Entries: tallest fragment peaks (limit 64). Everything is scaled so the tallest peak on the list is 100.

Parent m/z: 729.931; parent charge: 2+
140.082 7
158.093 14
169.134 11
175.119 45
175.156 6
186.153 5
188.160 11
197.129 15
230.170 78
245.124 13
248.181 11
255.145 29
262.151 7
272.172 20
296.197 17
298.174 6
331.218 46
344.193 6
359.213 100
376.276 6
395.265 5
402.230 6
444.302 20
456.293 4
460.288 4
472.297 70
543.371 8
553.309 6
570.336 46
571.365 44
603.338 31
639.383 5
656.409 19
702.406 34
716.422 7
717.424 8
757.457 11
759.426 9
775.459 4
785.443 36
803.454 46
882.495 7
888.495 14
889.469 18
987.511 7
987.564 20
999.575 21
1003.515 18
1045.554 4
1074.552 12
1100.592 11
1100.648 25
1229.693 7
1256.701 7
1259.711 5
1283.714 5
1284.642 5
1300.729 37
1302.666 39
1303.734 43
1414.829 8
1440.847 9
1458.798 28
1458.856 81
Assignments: 175.119: y1, 262.151: y2, 460.288: y4, 656.409: y6, 757.457: y7, 888.495: y8, 987.564: y9, 1100.648: y10, 359.213: b1, 472.297: b2, 571.365: b3, 702.406: b4, 803.454: b5, 999.575: b7, 158.093: y1-NH3, 245.124: y2-NH3, 344.193: y3-NH3, 639.383: y6-NH3, 785.443: b5-H2O, 882.495: b6-H2O, 331.218: a1, 444.302: a2, 543.371: a3, 775.459: a5, 1458.856: precursor, 169.134: int(PV-CO), 197.129: int(PV), 296.197: int(PVV), 298.174: int(TPV), 395.265: int(PVVV), 230.170: cleaved tag
Leading candidate: [TMT6plex]-ELVMTPVVVSR
Match confidence: confident
Mods: a TMT 6/10/11-plex tag on the N-terminus; Theoretical neutral mass: 1457.8479 Da; Share of listed intensity explained: 64%; Backbone bonds with an ion: 8 of 10; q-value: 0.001; Precursor neutral mass: 1457.847 Da

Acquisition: Experimental condition: organism: Eulimnogammarus verrucosus; material: whole body; mixed conditions: heat shock (24.6 °C, 24 h), control 6 °C before and after exposition, pooled reference. Proteins were proteolysed with trypsin. Instrument for these spectra: Q Exactive. Charge deconvolution was applied to those fragments whose charge was readable.